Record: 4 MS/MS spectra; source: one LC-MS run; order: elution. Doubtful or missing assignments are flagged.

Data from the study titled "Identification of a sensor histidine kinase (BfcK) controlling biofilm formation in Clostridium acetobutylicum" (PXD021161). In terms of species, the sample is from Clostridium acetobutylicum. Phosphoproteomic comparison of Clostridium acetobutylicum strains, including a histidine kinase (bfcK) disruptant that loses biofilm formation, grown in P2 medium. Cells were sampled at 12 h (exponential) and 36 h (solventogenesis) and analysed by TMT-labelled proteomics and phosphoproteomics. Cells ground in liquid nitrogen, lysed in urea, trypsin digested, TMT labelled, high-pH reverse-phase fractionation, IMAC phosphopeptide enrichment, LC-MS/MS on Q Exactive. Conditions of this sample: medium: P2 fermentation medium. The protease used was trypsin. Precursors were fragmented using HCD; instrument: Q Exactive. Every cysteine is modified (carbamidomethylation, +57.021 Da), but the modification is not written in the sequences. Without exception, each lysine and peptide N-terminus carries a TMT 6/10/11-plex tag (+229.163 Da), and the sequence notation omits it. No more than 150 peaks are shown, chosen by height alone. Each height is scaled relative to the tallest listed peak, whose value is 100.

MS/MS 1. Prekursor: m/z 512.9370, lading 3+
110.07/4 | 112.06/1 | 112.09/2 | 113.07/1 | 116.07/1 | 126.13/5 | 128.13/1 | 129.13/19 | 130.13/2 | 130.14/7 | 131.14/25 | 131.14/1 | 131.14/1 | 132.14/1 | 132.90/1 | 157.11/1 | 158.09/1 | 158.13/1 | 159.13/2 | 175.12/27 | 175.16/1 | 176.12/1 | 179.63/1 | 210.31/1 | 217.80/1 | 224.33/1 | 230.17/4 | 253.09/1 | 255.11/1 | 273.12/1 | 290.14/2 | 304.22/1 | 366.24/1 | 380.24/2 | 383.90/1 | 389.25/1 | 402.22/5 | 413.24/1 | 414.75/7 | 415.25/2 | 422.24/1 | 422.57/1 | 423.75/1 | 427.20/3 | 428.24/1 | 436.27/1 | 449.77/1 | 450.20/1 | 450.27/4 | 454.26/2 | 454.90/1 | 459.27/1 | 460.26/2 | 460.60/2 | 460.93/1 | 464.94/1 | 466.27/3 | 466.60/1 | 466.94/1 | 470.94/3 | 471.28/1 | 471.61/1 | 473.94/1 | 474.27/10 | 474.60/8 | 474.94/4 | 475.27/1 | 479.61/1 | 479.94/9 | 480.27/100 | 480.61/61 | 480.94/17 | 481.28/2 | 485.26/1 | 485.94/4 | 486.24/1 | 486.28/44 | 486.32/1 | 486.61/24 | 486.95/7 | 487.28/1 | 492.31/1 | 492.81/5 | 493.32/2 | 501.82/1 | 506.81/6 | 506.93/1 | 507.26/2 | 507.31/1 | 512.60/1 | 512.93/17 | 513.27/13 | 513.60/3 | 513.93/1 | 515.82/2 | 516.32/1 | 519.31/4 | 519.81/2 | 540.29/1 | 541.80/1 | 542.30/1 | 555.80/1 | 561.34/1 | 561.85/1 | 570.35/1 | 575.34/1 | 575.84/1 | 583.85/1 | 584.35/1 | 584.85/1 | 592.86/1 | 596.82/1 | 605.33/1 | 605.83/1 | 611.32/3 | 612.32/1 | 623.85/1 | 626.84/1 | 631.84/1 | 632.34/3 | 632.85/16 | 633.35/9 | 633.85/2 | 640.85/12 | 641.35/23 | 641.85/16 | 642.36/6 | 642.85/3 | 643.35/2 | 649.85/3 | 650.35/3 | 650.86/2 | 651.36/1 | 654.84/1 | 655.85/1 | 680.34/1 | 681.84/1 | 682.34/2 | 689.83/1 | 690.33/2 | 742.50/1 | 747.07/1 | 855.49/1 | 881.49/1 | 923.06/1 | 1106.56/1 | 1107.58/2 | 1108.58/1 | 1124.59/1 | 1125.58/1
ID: GDKS(ph)AIHDR, probability 0.99
Elemental formula: C56[13C]8H108N17[15N]2O22P; Backbone bonds with an ion: 7 of 8; Species: Clostridium acetobutylicum; Precursor neutral mass: 1535.789 Da
Assigned peaks:
  110.07 H immonium
  112.09 R-NH3 immonium
  126.13 reporter
  128.13 reporter
  129.13 reporter
  130.13 reporter
  130.14 reporter
  131.14 reporter
  131.14 reporter
  131.14 reporter
  132.14 reporter isotope
  157.11 y1-H2O
  158.09 y1-NH3
  175.12 y1
  176.12 y1 isotope
  230.17 intact tag
  253.09 int HD
  273.12 y2-NH3
  290.14 y2
  380.24 b3 2+
  402.22 b2
  414.75 b4-H3PO4 2+
  415.25 b4-H3PO4 2+ isotope
  427.20 y3
  450.27 b5-H3PO4 2+
  480.27 precursor-H3PO4 3+
  480.61 precursor-H3PO4 3+ isotope
  480.94 precursor-H3PO4 3+ 2nd isotope
  481.28 precursor-H3PO4 3+ 3rd isotope
  506.81 b6-H3PO4 2+
  506.93 precursor-H2O 3+
  507.26 precursor-NH3 3+
  507.31 b6-H3PO4 2+ isotope
  512.93 precursor 3+
  513.27 precursor 3+ isotope
  513.60 precursor 3+ 2nd isotope
  513.93 precursor 3+ 3rd isotope
  519.31 y7-H3PO4 2+
  519.81 y7-H3PO4 2+ isotope
  540.29 y4
  555.80 b6 2+
  575.34 b7-H3PO4 2+
  575.84 b7-H3PO4 2+ isotope
  611.32 y5
  612.32 y5 isotope
  632.85 b8-H3PO4 2+
  633.35 b8-H3PO4 2+ isotope
  633.85 b8-H3PO4 2+ 2nd isotope
  680.34 y6-H3PO4
  681.84 b8 2+
  682.34 b8 2+ isotope

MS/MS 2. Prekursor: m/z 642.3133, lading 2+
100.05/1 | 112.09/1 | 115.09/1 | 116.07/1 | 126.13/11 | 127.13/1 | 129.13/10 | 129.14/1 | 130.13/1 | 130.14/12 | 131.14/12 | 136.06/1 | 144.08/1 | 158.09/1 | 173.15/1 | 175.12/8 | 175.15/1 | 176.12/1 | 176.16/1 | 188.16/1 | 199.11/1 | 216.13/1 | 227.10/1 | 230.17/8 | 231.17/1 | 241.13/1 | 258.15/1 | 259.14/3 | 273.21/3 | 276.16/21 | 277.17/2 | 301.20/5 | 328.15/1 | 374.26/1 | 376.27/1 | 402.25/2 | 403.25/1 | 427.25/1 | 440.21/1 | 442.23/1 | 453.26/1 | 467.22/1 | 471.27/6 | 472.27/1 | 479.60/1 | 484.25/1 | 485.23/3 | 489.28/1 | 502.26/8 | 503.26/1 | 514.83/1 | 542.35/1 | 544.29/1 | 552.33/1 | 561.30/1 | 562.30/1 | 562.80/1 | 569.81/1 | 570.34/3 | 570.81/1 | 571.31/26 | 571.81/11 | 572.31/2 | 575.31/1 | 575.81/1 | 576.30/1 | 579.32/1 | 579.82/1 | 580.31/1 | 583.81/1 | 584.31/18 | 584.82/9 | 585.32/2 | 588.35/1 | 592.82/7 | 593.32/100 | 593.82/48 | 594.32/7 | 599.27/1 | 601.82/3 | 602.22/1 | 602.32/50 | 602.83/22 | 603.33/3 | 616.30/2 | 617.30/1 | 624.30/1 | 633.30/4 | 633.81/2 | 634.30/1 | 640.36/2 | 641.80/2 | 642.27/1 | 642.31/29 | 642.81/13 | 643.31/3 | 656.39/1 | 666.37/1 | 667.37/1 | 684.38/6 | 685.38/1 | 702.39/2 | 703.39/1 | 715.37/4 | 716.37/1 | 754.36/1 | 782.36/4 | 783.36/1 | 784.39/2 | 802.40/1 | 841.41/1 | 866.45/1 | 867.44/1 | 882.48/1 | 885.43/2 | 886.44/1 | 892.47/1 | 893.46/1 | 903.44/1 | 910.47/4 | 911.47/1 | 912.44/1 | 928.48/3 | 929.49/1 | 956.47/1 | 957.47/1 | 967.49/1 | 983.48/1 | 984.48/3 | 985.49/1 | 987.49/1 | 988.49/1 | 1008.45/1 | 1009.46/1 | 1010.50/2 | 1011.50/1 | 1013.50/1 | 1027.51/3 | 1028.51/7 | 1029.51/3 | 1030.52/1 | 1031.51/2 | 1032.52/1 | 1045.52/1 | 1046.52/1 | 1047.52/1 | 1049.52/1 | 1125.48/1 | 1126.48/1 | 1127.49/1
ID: ATS(ph)VNPETR, probability 0.99
Elemental formula: C47[13C]4H88N14[15N]O21P; Backbone bonds with an ion: 7 of 8; Species: Clostridium acetobutylicum; Precursor neutral mass: 1282.612 Da
Assigned peaks:
  112.09 R-NH3 immonium
  126.13 reporter
  127.13 reporter
  129.13 reporter
  129.14 reporter
  130.13 reporter
  130.14 reporter
  131.14 reporter
  158.09 y1-NH3
  175.12 y1
  176.12 y1 isotope
  199.11 int PE-CO
  227.10 int PE
  230.17 intact tag
  231.17 intact tag isotope
  258.15 y2-H2O
  259.14 y2-NH3
  273.21 a1
  276.16 y2
  277.17 y2 isotope
  301.20 b1
  328.15 int PET
  374.26 a2
  402.25 b2
  403.25 b2 isotope
  440.21 int VNPE
  471.27 b3-H3PO4
  472.27 b3-H3PO4 isotope
  484.25 y4-H2O
  485.23 y4-NH3
  502.26 y4
  503.26 y4 isotope
  570.34 b4-H3PO4
  593.32 precursor-H3PO4 2+
  593.82 precursor-H3PO4 2+ isotope
  594.32 precursor-H3PO4 2+ 2nd isotope
  599.27 y5-NH3
  616.30 y5
  617.30 y5 isotope
  633.30 precursor-H2O 2+
  633.81 precursor-H2O 2+ isotope
  634.30 precursor-H2O 2+ 2nd isotope
  642.31 precursor 2+
  642.81 precursor 2+ isotope
  643.31 precursor 2+ 2nd isotope
  684.38 b5-H3PO4
  685.38 b5-H3PO4 isotope
  715.37 y6
  716.37 y6 isotope
  754.36 a5
  782.36 b5
  783.36 b5 isotope
  784.39 y7-H3PO4
  885.43 y8-H3PO4
  886.44 y8-H3PO4 isotope
  910.47 b7-H3PO4
  911.47 b7-H3PO4 isotope
  1008.45 b7
  1009.46 b7 isotope

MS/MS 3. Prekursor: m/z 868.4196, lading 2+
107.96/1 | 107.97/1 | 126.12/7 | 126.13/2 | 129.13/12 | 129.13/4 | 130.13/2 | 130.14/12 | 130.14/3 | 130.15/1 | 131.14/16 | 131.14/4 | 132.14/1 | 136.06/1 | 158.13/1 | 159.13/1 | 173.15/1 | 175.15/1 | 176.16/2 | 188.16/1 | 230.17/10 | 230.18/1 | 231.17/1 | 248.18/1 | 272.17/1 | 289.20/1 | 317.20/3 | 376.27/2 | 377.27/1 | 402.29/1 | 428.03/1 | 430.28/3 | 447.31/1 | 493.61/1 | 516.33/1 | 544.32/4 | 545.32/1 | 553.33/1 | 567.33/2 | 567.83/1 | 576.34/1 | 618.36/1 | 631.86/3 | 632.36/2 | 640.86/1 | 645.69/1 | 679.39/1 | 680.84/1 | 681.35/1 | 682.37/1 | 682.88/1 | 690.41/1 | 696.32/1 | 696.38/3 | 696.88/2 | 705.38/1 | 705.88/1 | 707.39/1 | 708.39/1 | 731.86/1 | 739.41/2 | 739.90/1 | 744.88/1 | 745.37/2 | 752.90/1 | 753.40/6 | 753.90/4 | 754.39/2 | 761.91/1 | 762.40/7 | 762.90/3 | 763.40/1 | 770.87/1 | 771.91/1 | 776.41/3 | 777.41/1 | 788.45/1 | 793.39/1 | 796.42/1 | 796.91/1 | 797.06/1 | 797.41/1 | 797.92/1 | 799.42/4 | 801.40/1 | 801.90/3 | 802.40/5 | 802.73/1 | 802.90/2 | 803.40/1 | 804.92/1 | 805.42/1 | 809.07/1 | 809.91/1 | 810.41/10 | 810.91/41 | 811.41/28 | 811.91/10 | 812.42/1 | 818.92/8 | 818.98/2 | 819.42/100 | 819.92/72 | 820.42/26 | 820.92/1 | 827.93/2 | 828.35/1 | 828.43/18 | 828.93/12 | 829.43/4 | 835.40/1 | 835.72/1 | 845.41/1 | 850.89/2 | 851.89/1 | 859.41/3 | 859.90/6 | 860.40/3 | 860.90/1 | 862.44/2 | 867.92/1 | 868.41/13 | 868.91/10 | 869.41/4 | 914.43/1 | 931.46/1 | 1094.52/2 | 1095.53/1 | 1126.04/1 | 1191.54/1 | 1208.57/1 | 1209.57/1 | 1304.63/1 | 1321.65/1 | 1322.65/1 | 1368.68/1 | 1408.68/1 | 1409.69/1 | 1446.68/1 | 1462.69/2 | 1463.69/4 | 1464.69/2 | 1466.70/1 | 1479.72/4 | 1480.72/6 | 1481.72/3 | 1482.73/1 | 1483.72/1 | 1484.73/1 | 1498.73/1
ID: SLNYS(ph)KEENN, probability 0.99
Elemental formula: C65[13C]8H117N16[15N]2O28P; Backbone bonds with an ion: 7 of 9; Species: Clostridium acetobutylicum; Precursor neutral mass: 1734.825 Da
Assigned peaks:
  126.12 reporter
  126.13 reporter
  129.13 reporter
  129.13 reporter
  130.13 reporter
  130.14 reporter
  130.14 reporter
  130.15 reporter
  131.14 reporter
  131.14 reporter
  132.14 reporter isotope
  289.20 a1
  317.20 b1
  402.29 a2
  430.28 b2
  516.33 a3
  544.32 b3
  545.32 b3 isotope
  567.33 b6-H3PO4 2+
  567.83 b6-H3PO4 2+ isotope
  631.86 b7-H3PO4 2+
  632.36 b7-H3PO4 2+ isotope
  679.39 a4
  680.84 b7 2+
  681.35 b7 2+ isotope
  696.38 b8-H3PO4 2+
  696.88 b8-H3PO4 2+ isotope
  707.39 b4
  708.39 b4 isotope
  745.37 b8 2+
  753.40 b9-H3PO4 2+
  753.90 b9-H3PO4 2+ isotope
  754.39 b9-H3PO4 2+ 2nd isotope
  776.41 b5-H3PO4
  777.41 b5-H3PO4 isotope
  819.42 precursor-H3PO4 2+
  819.92 precursor-H3PO4 2+ isotope
  820.42 precursor-H3PO4 2+ 2nd isotope
  820.92 precursor-H3PO4 2+ 3rd isotope
  845.41 y5-NH3
  859.41 precursor-H2O 2+
  859.90 precursor-NH3 2+
  860.40 precursor-NH3 2+ isotope
  860.90 precursor-NH3 2+ 2nd isotope
  862.44 y5
  868.41 precursor 2+
  868.91 precursor 2+ isotope
  869.41 precursor 2+ 2nd isotope
  931.46 y6-H3PO4
  1094.52 y7-H3PO4
  1095.53 y7-H3PO4 isotope
  1208.57 y8-H3PO4
  1209.57 y8-H3PO4 isotope
  1321.65 y9-H3PO4
  1322.65 y9-H3PO4 isotope

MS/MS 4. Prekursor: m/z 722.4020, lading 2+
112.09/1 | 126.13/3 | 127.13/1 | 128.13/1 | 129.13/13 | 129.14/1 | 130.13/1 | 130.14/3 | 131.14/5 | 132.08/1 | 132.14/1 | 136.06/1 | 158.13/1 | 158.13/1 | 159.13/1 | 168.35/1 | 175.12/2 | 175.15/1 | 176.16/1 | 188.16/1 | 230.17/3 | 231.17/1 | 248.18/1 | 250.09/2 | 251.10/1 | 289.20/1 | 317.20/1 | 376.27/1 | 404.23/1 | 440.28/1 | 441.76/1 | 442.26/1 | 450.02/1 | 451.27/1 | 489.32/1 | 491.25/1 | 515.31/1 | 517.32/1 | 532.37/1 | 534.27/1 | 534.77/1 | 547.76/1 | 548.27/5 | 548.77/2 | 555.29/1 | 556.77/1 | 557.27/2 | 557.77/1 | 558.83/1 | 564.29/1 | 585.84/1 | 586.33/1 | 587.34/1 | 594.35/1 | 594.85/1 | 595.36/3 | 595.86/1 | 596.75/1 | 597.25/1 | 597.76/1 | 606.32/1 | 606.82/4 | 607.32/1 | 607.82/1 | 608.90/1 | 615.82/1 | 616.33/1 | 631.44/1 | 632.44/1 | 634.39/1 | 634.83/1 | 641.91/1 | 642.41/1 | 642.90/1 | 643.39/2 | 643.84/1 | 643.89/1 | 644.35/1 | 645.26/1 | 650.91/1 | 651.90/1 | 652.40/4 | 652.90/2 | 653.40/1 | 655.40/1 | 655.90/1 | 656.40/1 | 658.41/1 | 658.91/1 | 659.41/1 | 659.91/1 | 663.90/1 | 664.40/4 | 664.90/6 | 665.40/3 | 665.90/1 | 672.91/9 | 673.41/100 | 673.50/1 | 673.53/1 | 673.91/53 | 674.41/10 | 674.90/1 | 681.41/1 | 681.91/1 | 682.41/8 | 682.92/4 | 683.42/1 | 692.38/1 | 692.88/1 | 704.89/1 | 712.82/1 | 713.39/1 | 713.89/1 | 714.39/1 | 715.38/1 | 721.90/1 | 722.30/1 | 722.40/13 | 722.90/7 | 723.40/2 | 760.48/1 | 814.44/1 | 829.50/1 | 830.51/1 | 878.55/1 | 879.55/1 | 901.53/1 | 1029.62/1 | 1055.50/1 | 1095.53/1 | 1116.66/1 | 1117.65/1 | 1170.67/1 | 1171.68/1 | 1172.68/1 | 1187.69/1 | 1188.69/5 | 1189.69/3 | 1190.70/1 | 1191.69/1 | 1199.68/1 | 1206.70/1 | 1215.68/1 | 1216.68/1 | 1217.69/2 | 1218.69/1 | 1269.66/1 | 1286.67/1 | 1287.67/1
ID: S(ph)SLSEVKR, probability 0.45; or SS(ph)LSEVKR, probability 0.25; or SSLS(ph)EVKR, probability 0.20
Species: Clostridium acetobutylicum; Precursor neutral mass: 1442.789 Da
Assigned peaks, assuming the first:
  112.09 R-NH3 immonium
  126.13 reporter
  127.13 reporter
  128.13 reporter
  129.13 reporter
  129.14 reporter
  130.13 reporter
  130.14 reporter
  131.14 reporter
  132.14 reporter isotope
  175.12 y1
  230.17 intact tag
  231.17 intact tag isotope
  515.31 y7-H2O 2+
  532.37 y2
  586.33 b4-H3PO4
  587.34 b4-H3PO4 isotope
  631.44 y3
  632.44 y3 isotope
  673.41 precursor-H3PO4 2+
  673.91 precursor-H3PO4 2+ isotope
  674.41 precursor-H3PO4 2+ 2nd isotope
  713.39 precursor-H2O 2+
  713.89 precursor-H2O 2+ isotope
  714.39 precursor-H2O 2+ 2nd isotope
  715.38 b5-H3PO4
  760.48 y4
  814.44 b6-H3PO4
  829.50 y5-H2O
  830.51 y5-H2O isotope
  1029.62 y7-H2O